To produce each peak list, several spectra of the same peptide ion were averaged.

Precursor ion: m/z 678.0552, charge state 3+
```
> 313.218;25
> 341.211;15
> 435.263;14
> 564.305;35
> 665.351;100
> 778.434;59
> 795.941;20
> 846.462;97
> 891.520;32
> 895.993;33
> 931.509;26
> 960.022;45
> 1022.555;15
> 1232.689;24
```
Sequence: LGAVTETKPLMLITEFLR
Conf.: 0.99
PTMs: none
Elemental formula: C93H158N22O26S
Calculated monoisotopic mass: 2031.1438 Da
Intensity explained: 100%
Order taken from the database: E6-K8, P9-L10, F16-R18
Assigned peaks: y3 (435.26), y4 (564.31), y5 (665.35), y6 (778.43), y7 (891.52), y8 (1022.56), y10 (1232.69), y13++ (795.94), y14++ (846.46), y15++ (895.99), y16++ (931.51), y17++ (960.02), b4 (341.21), a4 (313.22)

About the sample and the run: The sample material stems from Zea mays. Ion dissociation was performed by CID.